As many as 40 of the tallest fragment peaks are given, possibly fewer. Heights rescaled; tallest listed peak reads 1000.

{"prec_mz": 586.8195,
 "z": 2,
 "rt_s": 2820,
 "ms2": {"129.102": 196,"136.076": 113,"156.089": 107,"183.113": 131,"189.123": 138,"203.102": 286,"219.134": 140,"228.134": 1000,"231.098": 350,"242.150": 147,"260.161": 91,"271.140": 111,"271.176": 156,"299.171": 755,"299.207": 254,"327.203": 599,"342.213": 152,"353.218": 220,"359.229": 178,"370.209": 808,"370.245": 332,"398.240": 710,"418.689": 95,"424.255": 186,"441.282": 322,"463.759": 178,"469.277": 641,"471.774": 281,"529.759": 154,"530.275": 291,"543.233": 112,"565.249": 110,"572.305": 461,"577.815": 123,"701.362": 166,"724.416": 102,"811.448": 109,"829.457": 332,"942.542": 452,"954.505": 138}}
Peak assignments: 219.134 y2; 701.362 y5; 829.457 y6; 942.542 y7; 471.774 y7²⁺; 231.098 b2; 954.505 b7; 811.448 y6-H2O; 203.102 a2; 577.815 p-H2O²⁺; 136.076 Imm-Y
Matches:
- TELKRYYSI - secure
Modifications: none
Monoisotopic mass: 1171.6237 Da
Mass error: +0.6 ppm
Intensity explained: 22%
Backbone bonds with an ion: 4 of 8
Species: Homo sapiens
Order taken from the database: T1-E2, R5-Y7, S8-I9

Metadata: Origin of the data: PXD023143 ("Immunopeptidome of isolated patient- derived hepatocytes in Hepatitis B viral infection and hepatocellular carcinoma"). Sample source (organism): Homo sapiens. The sample: extract: HLA-I bound peptides (immunoprecipitation). No protease was added before measurement. Instrument used: Orbitrap Fusion Lumos. Fragmentation used: HCD.